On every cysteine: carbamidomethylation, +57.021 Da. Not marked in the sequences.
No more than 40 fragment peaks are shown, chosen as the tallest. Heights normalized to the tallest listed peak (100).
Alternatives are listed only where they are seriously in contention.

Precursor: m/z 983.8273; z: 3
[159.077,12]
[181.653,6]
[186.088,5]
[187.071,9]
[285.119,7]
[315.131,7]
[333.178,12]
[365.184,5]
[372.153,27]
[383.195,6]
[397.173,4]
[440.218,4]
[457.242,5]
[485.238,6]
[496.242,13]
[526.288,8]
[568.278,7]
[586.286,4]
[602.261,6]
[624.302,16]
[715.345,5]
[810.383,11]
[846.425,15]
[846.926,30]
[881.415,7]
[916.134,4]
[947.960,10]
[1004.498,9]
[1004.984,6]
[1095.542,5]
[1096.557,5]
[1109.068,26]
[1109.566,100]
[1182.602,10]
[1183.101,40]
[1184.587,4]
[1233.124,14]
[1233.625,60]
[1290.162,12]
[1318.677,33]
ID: DAQGLTFPLLSDPDREVLTAWGAYGEK (prob. 0.99)
PTMs: none; Chemical formula: C133H201N33O43; Calculated mass: 2948.4556 Da; Mass error: +1.5 ppm; Protein: Putative peroxiredoxin Rv2521 (bcp, P9WIE1); Position in protein: 86-112; Protein's organism: Mycobacterium tuberculosis; Stretches of unproven order: D1-A2, P8-D12, P13-V17, L18-T19, G22-A23, G25-K27
Peak annotations:
a(2) 159.077
internal QG 186.088
b(2) 187.071
b(3) 315.131
y(3) 333.178
b(4) 372.153
a(5) 457.242
b(5) 485.238
y(4) 496.242
internal PLLSD 526.288
b(6)-H2O 568.278
b(6) 586.286
y(6) 624.302
b(7)-H2O 715.345
y(7) 810.383
y(15)(2+) 846.425
y(15)(2+) iso1 846.926
y(8) 881.415
y(10) 1095.542
y(20)(2+) 1109.068
y(21)(2+) 1182.602
b(22)-H2O(2+) 1183.101
y(22)(2+) 1233.124

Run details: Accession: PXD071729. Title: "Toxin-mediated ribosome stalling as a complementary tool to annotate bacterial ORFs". The sample comes from Mycobacterium tuberculosis H37Rv. Proteins were digested with trypsin. Tandem mass spectra were obtained on Orbitrap Eclipse.